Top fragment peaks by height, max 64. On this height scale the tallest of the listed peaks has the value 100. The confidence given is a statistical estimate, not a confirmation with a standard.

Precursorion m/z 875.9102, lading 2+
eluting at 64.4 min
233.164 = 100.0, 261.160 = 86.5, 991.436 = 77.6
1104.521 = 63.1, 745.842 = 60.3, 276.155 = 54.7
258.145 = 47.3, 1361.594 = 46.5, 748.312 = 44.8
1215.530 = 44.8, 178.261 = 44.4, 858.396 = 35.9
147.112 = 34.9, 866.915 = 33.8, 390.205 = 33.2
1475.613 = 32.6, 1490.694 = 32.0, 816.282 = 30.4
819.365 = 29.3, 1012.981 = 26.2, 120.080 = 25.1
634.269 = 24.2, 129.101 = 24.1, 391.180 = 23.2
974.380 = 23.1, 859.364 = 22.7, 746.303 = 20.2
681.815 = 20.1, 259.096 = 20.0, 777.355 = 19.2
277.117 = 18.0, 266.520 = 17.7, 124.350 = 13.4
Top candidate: LFEEQLDKNNEDEK
Reliability: 99%
PTMs: none; Elemental formula: C74H115N19O30; Precursor error: +0.1 ppm; Matched intensity: 76%; Precursor neutral mass: 1749.806 Da
Interpreted peaks:
233.164 = 100.0 [a2+], 261.160 = 86.5 [b2+], 991.436 = 77.6 [y8+]
1104.521 = 63.1 [y9+], 745.842 = 60.3 [y12++], 276.155 = 54.7 [y2+]
258.145 = 47.3 [y2-H2O+], 1361.594 = 46.5 [y11+], 748.312 = 44.8 [y6+]
1215.530 = 44.8 [y10-NH3+], 178.261 = 44.4 [unassigned], 858.396 = 35.9 [b7-NH3+]
147.112 = 34.9 [y1+], 866.915 = 33.8 [prec-H2O++], 390.205 = 33.2 [b3+]
1475.613 = 32.6 [unassigned], 1490.694 = 32.0 [unassigned], 816.282 = 30.4 [unassigned]
819.365 = 29.3 [y13++], 1012.981 = 26.2 [unassigned], 120.080 = 25.1 [imm(F)]
634.269 = 24.2 [y5+], 129.101 = 24.1 [y1-H2O+], 391.180 = 23.2 [y3+]
974.380 = 23.1 [unassigned], 859.364 = 22.7 [y7-NH3+], 746.303 = 20.2 [unassigned]
681.815 = 20.1 [unassigned], 259.096 = 20.0 [unassigned], 777.355 = 19.2 [unassigned]
277.117 = 18.0 [internal FE], 266.520 = 17.7 [unassigned], 124.350 = 13.4 [unassigned]

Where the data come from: Experimental condition: organism: Saccharomyces cerevisiae. The enzyme used for digestion was trypsin. Ions fragmented via HCD.